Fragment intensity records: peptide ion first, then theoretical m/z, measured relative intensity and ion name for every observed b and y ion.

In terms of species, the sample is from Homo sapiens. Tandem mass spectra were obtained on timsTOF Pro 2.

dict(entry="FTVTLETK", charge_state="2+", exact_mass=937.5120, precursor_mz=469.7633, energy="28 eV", productMz=[791.45, 690.40, 490.29, 591.33, 377.20], intensity=[100.0, 77.0, 61.9, 52.5, 46.8], ann=["y7", "y6", "y4", "y5", "y3"])

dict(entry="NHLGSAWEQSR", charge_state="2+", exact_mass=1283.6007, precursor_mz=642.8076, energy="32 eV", productMz=[920.42, 895.41, 252.11, 776.37, 365.19, 705.33, 262.15, 519.25, 863.40, 1033.51, 509.25, 1023.46], intensity=[100.0, 55.8, 49.4, 47.7, 47.1, 47.1, 46.5, 34.9, 34.9, 32.6, 28.5, 24.4], ann=["y8", "b8", "b2", "y6", "b3", "y5", "y2", "y4", "y7", "y9", "b5", "b9"])

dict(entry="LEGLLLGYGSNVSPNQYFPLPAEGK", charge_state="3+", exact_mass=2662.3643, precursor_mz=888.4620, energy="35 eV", productMz=[1021.54, 1303.69, 680.85, 711.40, 300.16, 429.74, 639.41, 724.36, 501.27, 632.32, 1126.07, 1012.99, 526.32, 413.24, 858.47, 902.95, 356.21, 1360.69, 1216.66, 333.18, 404.21, 830.92, 1263.64, 1149.59, 859.49, 1117.59, 1447.72, 614.35, 696.43, 1069.53, 984.48, 1003.55], intensity=[100.0, 70.9, 64.3, 58.3, 55.5, 50.0, 49.4, 44.5, 39.0, 36.3, 36.3, 35.2, 34.6, 34.1, 34.1, 33.0, 31.3, 31.3, 30.8, 29.7, 29.1, 29.1, 26.4, 23.6, 20.9, 20.9, 20.3, 17.6, 17.0, 16.5, 13.7, 8.2], ann=["y9", "b13", "y12^2", "y7", "b3", "y8^2", "b6", "y13^2", "y5", "y11^2", "y21^2", "y19^2", "b5", "b4", "y8", "y17^2", "y7^2", "y12", "b12", "y3", "y4", "y15^2", "y11", "y10", "b8", "b11", "y13", "y6", "b7", "y20^2", "y18^2", "b10"])

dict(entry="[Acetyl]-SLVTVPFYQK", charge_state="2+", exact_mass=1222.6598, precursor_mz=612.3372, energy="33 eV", productMz=[682.36, 243.13, 882.47, 275.17, 781.42, 443.25, 639.37, 585.30, 342.20, 438.23, 981.54], intensity=[100.0, 40.7, 29.8, 28.9, 26.5, 21.5, 19.2, 18.9, 16.8, 16.5, 10.0], ann=["y5", "b2", "y7", "y2", "y6", "b4", "b6", "y4", "b3", "y3", "y8"])

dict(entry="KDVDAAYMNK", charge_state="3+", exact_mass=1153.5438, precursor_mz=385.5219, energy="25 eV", productMz=[529.26, 555.26, 458.22, 626.30, 600.30, 261.16, 343.20, 392.20, 244.13, 278.13, 265.13, 697.33, 763.36, 812.36], intensity=[100.0, 83.1, 40.4, 33.0, 31.8, 27.9, 23.5, 17.5, 12.8, 9.2, 7.3, 6.9, 6.6, 6.4], ann=["b5", "y4", "b4", "y5", "b6", "y2", "b3", "y3", "b2", "y4^2", "b5^2", "y6", "b7", "y7"])

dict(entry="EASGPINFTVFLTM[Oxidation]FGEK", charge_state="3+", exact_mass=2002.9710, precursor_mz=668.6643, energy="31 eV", productMz=[728.33, 442.19, 627.28, 555.28, 480.25, 816.39, 988.48, 1087.55, 1188.60, 669.32, 917.44, 1016.50, 841.41, 1335.67], intensity=[100.0, 87.6, 87.6, 80.4, 61.9, 59.8, 55.7, 54.6, 52.6, 46.4, 46.4, 27.8, 22.7, 10.3], ann=["y6", "b5", "y5", "b6", "y4", "b8", "y8", "y9", "y10", "b7", "b9", "b10", "y7", "y11"])

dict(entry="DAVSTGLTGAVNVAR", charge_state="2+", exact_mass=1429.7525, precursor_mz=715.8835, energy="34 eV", productMz=[345.22, 644.33, 629.37, 957.55, 686.39, 787.44, 246.16, 900.53, 1145.63, 531.24, 459.27, 873.43, 558.34, 1058.60, 286.14], intensity=[100.0, 74.8, 65.7, 59.6, 54.5, 53.5, 50.5, 45.5, 45.5, 44.4, 26.3, 26.3, 21.2, 20.2, 12.1], ann=["y3", "b7", "y6", "y10", "y7", "y8", "y2", "y9", "y12", "b6", "y4", "b10", "y5", "y11", "b3"])

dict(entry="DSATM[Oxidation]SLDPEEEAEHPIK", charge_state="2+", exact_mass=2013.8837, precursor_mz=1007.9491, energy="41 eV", productMz=[837.33, 1406.68, 1493.71, 694.39, 357.25, 609.22, 1293.60, 1178.57, 952.47, 722.30, 934.38, 522.19, 823.43], intensity=[100.0, 100.0, 88.7, 87.3, 76.1, 74.7, 74.7, 59.1, 54.9, 43.7, 43.7, 40.8, 19.7], ann=["b8", "y12", "y13", "y6", "y3", "b6", "y11", "y10", "y8", "b7", "b9", "b5", "y7"])